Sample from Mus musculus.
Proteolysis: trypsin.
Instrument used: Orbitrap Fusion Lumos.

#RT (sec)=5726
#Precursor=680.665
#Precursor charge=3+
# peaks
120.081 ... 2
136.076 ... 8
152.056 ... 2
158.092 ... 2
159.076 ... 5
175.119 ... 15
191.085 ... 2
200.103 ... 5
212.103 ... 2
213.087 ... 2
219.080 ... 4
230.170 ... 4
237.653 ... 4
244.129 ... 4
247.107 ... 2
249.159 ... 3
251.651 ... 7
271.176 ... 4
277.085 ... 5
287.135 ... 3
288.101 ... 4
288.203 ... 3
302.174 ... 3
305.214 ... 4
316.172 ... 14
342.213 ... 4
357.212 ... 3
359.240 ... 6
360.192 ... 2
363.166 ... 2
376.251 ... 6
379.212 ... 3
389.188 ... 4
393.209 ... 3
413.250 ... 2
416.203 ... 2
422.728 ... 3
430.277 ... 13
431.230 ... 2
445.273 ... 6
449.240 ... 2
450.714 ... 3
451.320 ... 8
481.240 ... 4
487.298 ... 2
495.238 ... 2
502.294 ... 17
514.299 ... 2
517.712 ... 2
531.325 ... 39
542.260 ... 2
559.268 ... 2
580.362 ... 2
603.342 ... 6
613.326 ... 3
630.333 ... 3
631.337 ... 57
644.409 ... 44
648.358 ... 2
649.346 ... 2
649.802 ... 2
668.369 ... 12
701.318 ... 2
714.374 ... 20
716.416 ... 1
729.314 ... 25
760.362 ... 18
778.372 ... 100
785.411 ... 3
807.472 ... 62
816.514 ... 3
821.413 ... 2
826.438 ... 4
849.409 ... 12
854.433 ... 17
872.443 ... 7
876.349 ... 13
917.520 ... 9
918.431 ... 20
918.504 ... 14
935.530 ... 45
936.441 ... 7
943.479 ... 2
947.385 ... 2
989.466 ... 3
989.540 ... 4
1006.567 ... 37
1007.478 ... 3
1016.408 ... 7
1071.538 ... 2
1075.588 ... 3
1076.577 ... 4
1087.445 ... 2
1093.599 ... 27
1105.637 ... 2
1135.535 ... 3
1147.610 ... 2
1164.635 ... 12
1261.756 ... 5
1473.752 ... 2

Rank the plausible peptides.
[+304.2071]-AS[+79.9663]GEM[+15.9949]ASAQYITAALR
Probability: 0.99

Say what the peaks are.
| m/z | ion |
|---|---|
| 136.08 | Imm-Y |
| 158.09 | y1-NH3 |
| 159.08 | internal AS |
| 175.12 | y1 |
| 191.09 | internal M[+15.9949]A-CO |
| 200.10 | internal AQ |
| 219.08 | internal M[+15.9949]A |
| 244.13 | internal TAA |
| 271.18 | y2-NH3 |
| 277.09 | internal EM[+15.9949] |
| 287.14 | internal SAQ |
| 288.20 | y2 |
| 305.21 | whole tag |
| 342.21 | y3-NH3 |
| 357.21 | internal ITAA |
| 359.24 | y3 |
| 363.17 | internal AQY |
| 376.25 | b1 |
| 413.25 | y4-NH3 |
| 430.28 | y4 |
| 445.27 | b2-H3PO4 |
| 449.24 | internal YITA |
| 502.29 | b3-H3PO4 |
| 514.30 | y5-NH3 |
| 531.33 | y5 |
| 631.34 | b4-H3PO4 |
| 644.41 | y6 |
| 701.32 | a4 |
| 729.31 | b4 |
| 778.37 | b5-H3PO4 |
| 807.47 | y7 |
| 849.41 | b6-H3PO4 |
| 876.35 | b5 |
| 917.52 | y8-H2O |
| 918.50 | y8-NH3 |
| 935.53 | y8 |
| 936.44 | b7-H3PO4 |
| 947.39 | b6 |
| 989.54 | y9-NH3 |
| 1006.57 | y9 |
| 1007.48 | b8-H3PO4 |
| 1016.41 | b7-H2O |
| 1075.59 | y10-H2O |
| 1076.58 | y10-NH3 |
| 1087.45 | b8-H2O |
| 1093.60 | y10 |
| 1135.54 | b9-H3PO4 |
| 1147.61 | y11-NH3 |
| 1164.64 | y11 |

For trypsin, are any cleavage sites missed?
None were missed.

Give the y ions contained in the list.
y1, y2, y3, y4, y5, y6, y7, y8, y9, y10 and y11.

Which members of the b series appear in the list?
b1, b4, b5 and b6.

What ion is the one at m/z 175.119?
That's y1 at m/z 175.119, in other words the last residue (R), charge 1+.